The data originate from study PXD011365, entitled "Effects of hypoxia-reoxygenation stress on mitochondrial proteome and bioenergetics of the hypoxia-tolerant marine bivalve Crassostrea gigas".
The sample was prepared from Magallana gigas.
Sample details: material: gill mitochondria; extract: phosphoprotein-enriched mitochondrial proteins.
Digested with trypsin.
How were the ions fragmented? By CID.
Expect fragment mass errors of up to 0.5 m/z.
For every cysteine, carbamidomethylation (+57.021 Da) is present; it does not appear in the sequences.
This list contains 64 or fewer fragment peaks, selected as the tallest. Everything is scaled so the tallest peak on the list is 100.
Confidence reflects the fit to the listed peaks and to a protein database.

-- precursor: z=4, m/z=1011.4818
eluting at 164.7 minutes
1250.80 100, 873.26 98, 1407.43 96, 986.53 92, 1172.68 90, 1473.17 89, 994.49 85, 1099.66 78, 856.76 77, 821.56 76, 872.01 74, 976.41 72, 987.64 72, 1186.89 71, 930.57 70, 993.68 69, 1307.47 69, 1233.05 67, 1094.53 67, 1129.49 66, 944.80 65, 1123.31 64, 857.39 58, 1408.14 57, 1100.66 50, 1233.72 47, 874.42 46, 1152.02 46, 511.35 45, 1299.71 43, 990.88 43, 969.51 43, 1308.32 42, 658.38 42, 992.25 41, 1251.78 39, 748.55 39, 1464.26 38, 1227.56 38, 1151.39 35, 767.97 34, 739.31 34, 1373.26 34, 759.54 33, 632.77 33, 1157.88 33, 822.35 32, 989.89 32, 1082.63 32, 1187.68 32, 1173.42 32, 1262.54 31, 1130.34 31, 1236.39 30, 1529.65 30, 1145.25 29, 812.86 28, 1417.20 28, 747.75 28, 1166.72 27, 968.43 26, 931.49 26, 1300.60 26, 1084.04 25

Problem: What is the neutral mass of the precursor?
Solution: 4041.898 Da, from (m/z − 1.00728) × 4.

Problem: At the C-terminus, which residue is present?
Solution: Lysine (K)

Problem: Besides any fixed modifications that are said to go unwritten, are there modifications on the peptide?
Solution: Modifications to report: none.

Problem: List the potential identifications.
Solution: PEPEHMEEGEVETFAFQAEIAQLMSLIINTFYSNK
Reliability: 99%
Other candidates: none

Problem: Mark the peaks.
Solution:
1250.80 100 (b22²⁺), 873.26 98 (y7), 1407.43 96 (?), 986.53 92 (y8), 1172.68 90 (?), 1473.17 89 (b26²⁺), 994.49 85 (b17²⁺), 1099.66 78 (y9), 856.76 77 (?), 821.56 76 (b14²⁺), 872.01 74 (?), 976.41 72 (?), 987.64 72 (y8 isotope), 1186.89 71 (b21²⁺), 930.57 70 (b16²⁺), 993.68 69 (?), 1307.47 69 (b23²⁺), 1233.05 67 (?), 1094.53 67 (b19²⁺), 1129.49 66 (?), 944.80 65 (?), 1123.31 64 (?), 857.39 58 (?), 1408.14 57 (?), 1100.66 50 (y9 isotope), 1233.72 47 (?), 874.42 46 (y7 isotope), 1152.02 46 (?), 511.35 45 (y4), 1299.71 43 (y11), 990.88 43 (?), 969.51 43 (?), 1308.32 42 (?), 658.38 42 (y5), 992.25 41 (?), 1251.78 39 (?), 748.55 39 (?), 1464.26 38 (?), 1227.56 38 (?), 1151.39 35 (b20²⁺), 767.97 34 (?), 739.31 34 (?), 1373.26 34 (?), 759.54 33 (y6), 632.77 33 (b11²⁺), 1157.88 33 (?), 822.35 32 (?), 989.89 32 (?), 1082.63 32 (?), 1187.68 32 (?), 1173.42 32 (?), 1262.54 31 (?), 1130.34 31 (?), 1236.39 30 (?), 1529.65 30 (b27²⁺), 1145.25 29 (?), 812.86 28 (?), 1417.20 28 (?), 747.75 28 (b13²⁺), 1166.72 27 (?), 968.43 26 (y8-H2O), 931.49 26 (?), 1300.60 26 (y11 isotope), 1084.04 25 (y19-H2O²⁺ or y19-NH3²⁺)

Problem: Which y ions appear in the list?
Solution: y4, y5, y6, y7, y8, y9 and y11.

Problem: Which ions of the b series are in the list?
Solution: b11, b13, b14, b16, b17, b19, b20, b21, b22, b23, b26 and b27.

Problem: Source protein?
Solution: Histidine kinase/HSP90-like ATPase domain-containing protein (A0A8W8HTP1), residues 23 to 57; number of other genes with the same peptide: 5.